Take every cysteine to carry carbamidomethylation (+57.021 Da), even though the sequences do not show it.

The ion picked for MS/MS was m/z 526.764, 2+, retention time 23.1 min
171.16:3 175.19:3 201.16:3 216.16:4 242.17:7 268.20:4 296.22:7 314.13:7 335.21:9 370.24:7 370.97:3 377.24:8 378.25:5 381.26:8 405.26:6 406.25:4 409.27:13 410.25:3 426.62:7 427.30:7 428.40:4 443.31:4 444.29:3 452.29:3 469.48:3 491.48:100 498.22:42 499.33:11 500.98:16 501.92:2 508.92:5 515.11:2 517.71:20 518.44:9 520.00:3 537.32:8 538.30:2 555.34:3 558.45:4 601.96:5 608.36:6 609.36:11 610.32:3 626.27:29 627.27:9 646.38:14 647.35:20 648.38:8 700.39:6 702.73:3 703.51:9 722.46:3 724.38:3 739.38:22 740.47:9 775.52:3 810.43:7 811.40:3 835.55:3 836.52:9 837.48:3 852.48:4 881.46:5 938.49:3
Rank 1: EAILQYCR, probability 0.99
Modified residues: only the fixed ones
Explained intensity: 38%
Backbone bonds with an ion: 6 of 7
Taxon: Eubacterium limosum
Neutral mass: 1051.513 Da
Peak labels: 175.19: y1, 335.21: y2, 498.22: y3, 626.27: y4, 739.38: y5, 852.48: y6, 201.16: b2, 314.13: b3, 427.30: b4, 555.34: b5, 296.22: b3-H2O, 409.27: b4-H2O, 537.32: b5-H2O, 700.39: b6-H2O, 517.71: prec-H2O++, 410.25: b4-H2O isotope, 499.33: y3 isotope, 627.27: y4 isotope, 740.47: y5 isotope

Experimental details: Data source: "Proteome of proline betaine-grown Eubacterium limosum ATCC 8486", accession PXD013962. Sample source (organism): Eubacterium limosum. Experimental condition: strain: ATCC 8486; material: cells; medium: defined medium with 50 mM proline betaine; treatment: growth substrate proline betaine. Peptides were produced with trypsin as the protease. For these measurements the instrument was Orbitrap Fusion. Fragment m/z values are accurate only to about 0.5.